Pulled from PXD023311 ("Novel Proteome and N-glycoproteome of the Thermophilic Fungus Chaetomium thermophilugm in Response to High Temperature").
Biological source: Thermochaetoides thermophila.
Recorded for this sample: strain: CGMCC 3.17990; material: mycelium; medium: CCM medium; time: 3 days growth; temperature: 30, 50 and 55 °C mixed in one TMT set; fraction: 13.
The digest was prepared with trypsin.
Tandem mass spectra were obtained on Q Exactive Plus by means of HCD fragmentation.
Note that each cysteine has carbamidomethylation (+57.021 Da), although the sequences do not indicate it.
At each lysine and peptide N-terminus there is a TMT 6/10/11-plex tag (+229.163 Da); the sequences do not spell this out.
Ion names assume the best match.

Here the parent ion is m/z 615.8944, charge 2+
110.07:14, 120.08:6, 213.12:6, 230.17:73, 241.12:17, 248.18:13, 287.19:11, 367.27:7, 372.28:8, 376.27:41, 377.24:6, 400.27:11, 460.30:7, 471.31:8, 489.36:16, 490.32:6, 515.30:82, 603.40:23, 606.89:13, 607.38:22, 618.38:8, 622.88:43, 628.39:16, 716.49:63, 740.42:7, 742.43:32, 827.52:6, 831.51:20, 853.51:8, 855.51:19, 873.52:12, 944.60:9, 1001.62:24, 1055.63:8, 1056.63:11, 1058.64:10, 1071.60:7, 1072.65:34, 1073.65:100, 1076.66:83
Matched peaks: 376.27 y1 | 489.36 y2 | 603.40 y3 | 716.49 y4 | 831.51 y5 | 944.60 y6 | 287.19 b1 | 400.27 b2 | 515.30 b3 | 628.39 b4 | 742.43 b5 | 855.51 b6 | 372.28 a2 | 827.52 a6 | 606.89 p-H2O++ | 607.38 p-NH3++ | 230.17 whole tag
Candidate peptides:
1) GLDLNLK | 0.99
Formula: C50[13C]8H101N11[15N]2O15; Explained intensity: 51%; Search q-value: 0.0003; From protein: Nuclease-like protein (CTHT_0061690, G0SFD8); Species: Chaetomium thermophilum; Order not shown by the fragments: none